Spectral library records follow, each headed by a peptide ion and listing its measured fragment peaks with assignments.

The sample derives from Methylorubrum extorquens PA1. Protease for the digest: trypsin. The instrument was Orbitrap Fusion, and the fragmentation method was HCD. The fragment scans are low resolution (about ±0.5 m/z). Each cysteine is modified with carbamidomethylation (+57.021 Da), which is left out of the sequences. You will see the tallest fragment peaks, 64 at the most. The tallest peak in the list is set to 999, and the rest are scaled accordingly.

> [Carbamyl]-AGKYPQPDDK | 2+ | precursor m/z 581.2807
129.2;751 (y1-H2O)
130.1;76
147.2;115 (y1)
173.3;63
175.1;50
186.2;480
226.2;135
243.1;60
244.2;55
247.1;102
257.2;250
262.1;454 (y2)
288.1;56
299.8;80
328.1;51
349.2;50
377.0;61 (y3)
402.1;64
420.2;175
421.2;117
428.3;56
435.2;61 (a4)
438.2;176
445.3;165 (b4-H2O)
446.2;123
456.2;80 (y4-H2O)
457.3;99
460.0;64
463.3;116 (b4)
464.1;61
468.9;70
474.2;841 (y4)
475.2;104 (y4 iso1)
486.9;73
496.0;191 (y8^2)
504.1;55
524.6;77
550.6;134
551.2;54
553.2;124
559.9;565
573.1;158
584.3;137 (y5-H2O)
603.8;56
607.2;75
629.0;76
630.8;64
644.4;64
645.5;78
671.9;62
682.3;51 (y6-NH3)
688.5;55 (b6)
699.4;999 (y6)
700.4;301 (y6 iso1)
705.4;53
706.7;59
716.5;85
730.0;97
735.2;68
756.9;53
862.3;334 (y7)
863.5;250
990.5;58 (y8)
1022.7;51
Certainty: 85%

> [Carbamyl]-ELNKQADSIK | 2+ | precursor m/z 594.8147
129.2;361 (y1-H2O)
130.2;240
143.2;76
145.1;140 (a1)
147.0;518 (y1)
173.0;459 (b1)
197.2;89
200.2;119
201.1;94
226.1;156
228.1;85
242.8;85
284.9;71
286.0;160 (b2)
339.3;72
344.1;92
347.2;415 (y3)
355.0;130
356.0;179
356.9;129
374.0;73
395.2;98 (y7^2)
426.7;96
450.1;89
452.2;284 (y8^2)
462.4;141 (y4)
480.2;157
480.9;128
500.1;132
508.7;345 (y9^2)
509.6;146
511.2;77 (b4-NH3)
533.3;276 (y5)
534.7;112
541.5;83
555.5;244
564.2;377
564.9;324
570.4;82
573.4;999
577.5;213
585.7;178 (prec-H2O^2)
586.4;721
588.3;89
589.4;72
599.2;119
616.7;77
643.2;85
644.3;127 (y6-NH3)
656.5;173 (b5)
661.5;338 (y6)
662.3;120 (y6 iso1)
722.9;126
726.4;69
789.4;139 (y7)
825.4;69 (b7-NH3)
834.7;74
842.5;70 (b7)
870.5;84
894.3;119
903.5;197 (y8)
904.6;85 (y8 iso1)
1016.7;126 (y9)
1060.9;76
Certainty: 90%